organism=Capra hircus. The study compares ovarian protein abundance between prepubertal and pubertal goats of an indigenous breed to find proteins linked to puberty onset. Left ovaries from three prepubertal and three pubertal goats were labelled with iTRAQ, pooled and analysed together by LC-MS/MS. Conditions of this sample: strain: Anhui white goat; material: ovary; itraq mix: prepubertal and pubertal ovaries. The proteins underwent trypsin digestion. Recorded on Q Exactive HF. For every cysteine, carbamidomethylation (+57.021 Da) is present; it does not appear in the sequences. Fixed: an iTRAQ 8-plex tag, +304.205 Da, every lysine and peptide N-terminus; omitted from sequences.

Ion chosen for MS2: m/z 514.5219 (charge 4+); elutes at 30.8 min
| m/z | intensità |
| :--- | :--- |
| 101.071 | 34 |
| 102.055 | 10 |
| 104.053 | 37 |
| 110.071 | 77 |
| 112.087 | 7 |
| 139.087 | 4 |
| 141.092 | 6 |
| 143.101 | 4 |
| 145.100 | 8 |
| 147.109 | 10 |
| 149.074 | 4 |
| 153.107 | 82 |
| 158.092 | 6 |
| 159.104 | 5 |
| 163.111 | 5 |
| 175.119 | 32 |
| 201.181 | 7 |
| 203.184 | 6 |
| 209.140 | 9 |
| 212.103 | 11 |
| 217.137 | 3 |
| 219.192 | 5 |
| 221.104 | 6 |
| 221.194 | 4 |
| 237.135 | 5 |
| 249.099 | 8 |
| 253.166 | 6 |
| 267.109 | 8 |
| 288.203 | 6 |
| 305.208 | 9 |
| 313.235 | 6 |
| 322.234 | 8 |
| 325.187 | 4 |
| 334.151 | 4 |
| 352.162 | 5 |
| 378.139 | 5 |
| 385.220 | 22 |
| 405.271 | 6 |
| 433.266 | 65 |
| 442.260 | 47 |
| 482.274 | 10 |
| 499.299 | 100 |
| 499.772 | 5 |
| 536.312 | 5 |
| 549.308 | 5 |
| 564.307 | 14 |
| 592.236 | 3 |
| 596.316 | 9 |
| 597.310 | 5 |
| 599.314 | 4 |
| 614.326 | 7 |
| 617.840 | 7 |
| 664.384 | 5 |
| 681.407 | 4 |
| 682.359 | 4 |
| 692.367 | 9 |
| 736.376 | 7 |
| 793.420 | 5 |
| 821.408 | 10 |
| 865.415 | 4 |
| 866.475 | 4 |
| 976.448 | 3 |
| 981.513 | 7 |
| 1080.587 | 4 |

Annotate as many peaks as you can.
175.119 is y1+ +R; 288.203 is y2+ +I; 499.299 is y4+ +PN; 614.326 is y5+ +D; 442.260 is y7++ +LR; 499.772 is y8++ +D; 549.308 is y9++ +V; 617.840 is y10++ +H; 682.359 is y11++ +E; 433.266 is b1+ +Q; 564.307 is b2+ +M; 692.367 is b3+ +Q; 821.408 is b4+ +E; 158.092 is y1-NH3+; 385.220 is y3-NH3+; 482.274 is y4-NH3+; 596.316 is y5-H2O+; 866.475 is y7-NH3+; 981.513 is y8-NH3+; 1080.587 is y9-NH3+; 405.271 is a1+; 536.312 is a2+; 664.384 is a3+; 793.420 is a4+; 209.140 is internal HV-CO; 212.103 is internal PN; 237.135 is internal HV; 249.099 is internal EH-H2O; 267.109 is internal EH; 325.187 is internal PNI; 352.162 is internal HVD; 101.071 is imm. Q; 102.055 is imm. E; 104.053 is imm. M; 110.071 is imm. H; 112.087 is imm. R-NH3

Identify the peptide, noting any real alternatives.
- QMQEHVDLRDPNIR - very high

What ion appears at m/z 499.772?
m/z 499.772 is assigned as y8++, that is, the last 8 residues (DLRDPNIR), charge 2+.

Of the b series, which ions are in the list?
b1, b2, b3 and b4.

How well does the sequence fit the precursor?
We calculate m/z 514.5231, so the error is -2.4 ppm.